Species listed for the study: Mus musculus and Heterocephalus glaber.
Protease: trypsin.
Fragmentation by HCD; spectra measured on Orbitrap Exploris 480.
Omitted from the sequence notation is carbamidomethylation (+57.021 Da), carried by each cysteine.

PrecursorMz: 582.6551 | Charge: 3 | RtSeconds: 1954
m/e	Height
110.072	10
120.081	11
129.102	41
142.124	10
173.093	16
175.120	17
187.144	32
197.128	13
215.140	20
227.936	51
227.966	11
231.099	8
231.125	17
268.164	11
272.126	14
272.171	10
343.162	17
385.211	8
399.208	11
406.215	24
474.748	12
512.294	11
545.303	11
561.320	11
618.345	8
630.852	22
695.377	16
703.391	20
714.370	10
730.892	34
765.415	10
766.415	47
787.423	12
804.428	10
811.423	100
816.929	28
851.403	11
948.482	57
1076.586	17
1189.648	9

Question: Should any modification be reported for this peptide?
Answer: Yes, list oxidation on W11.

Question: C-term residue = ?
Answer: R, that is, arginine.

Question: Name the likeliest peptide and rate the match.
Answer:
#1 ITAAEALKHPW[Oxidation]ISHR: highly likely, 90%

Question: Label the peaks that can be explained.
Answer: 110.072 = imm(H), 173.093 = internal TA, 175.120 = y1, 187.144 = a2, 197.128 = b2-H2O, 215.140 = b2, 268.164 = b3-H2O, 272.126 = internal AAE, 343.162 = internal AAEA, 385.211 = internal AEAL, 399.208 = y3, 406.215 = y6++, 474.748 = y7++, 512.294 = y4, 630.852 = y10++, 695.377 = y11++, 714.370 = y5, 730.892 = y12++, 766.415 = y13++, 811.423 = y6, 816.929 = y14++, 948.482 = y7, 1076.586 = y8, 1189.648 = y9

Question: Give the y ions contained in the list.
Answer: y1, y3, y4, y5, y6, y7, y8, y9, y10, y11, y12, y13 and y14.

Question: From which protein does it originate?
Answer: Calcium/calmodulin-dependent protein kinase type II subunit alpha (Camk2a, P11798, Mus musculus), residues 260 to 274; it is shared, with other genes numbering 2.